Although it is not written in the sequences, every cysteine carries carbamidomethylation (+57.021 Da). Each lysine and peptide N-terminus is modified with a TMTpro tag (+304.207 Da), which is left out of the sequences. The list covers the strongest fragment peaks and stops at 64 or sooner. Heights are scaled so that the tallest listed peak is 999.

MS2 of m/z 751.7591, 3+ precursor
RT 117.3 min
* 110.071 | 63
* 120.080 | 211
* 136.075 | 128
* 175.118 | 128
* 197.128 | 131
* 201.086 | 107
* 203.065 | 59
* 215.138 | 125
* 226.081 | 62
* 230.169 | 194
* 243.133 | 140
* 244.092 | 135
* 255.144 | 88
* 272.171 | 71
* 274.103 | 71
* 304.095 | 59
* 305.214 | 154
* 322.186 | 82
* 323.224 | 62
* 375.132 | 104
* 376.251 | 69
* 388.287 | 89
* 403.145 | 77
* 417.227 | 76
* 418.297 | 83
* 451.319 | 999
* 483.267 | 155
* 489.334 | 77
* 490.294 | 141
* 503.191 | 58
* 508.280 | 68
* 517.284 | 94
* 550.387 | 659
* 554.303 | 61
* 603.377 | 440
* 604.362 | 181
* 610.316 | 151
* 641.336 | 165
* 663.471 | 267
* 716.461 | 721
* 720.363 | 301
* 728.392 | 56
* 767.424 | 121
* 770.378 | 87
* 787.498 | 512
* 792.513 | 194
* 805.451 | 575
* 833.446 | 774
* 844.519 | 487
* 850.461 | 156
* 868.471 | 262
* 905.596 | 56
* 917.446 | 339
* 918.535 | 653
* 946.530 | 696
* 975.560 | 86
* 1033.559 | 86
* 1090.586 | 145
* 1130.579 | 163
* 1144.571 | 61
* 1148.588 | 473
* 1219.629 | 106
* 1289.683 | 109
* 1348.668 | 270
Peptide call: FH[+15.9949]DIISDAEIEIVK
Confidence: fair
Close rivals: none
Neutral mass: 2252.255 Da
Peak labels: 110.07: immonium H; 120.08: immonium F; 201.09: int AE; 203.07: int SD; 215.14: int EI-CO; 243.13: int EI; 274.10: int SDA; 305.21: tag ion; 403.15: int SDAE; 417.23: b4++; 451.32: y1+; 508.28: b6-H2O++; 517.28: b6++; 550.39: y2+; 610.32: b8++; 663.47: y3+; 720.36: b3+; 792.51: y4+; 805.45: a4+; 833.45: b4+; 905.60: y5+; 918.54: a5+; 946.53: b5+; 1033.56: b6+; 1130.58: b7-H2O+; 1148.59: b7+; 1219.63: b8+; 1348.67: b9+

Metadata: Sample origin: Mus musculus. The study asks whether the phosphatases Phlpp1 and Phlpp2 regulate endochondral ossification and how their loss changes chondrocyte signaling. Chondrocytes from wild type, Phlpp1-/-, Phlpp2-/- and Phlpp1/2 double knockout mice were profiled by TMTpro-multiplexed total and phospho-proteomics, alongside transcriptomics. Proteolysis was carried out with trypsin. Spectrometer: Orbitrap Fusion Lumos.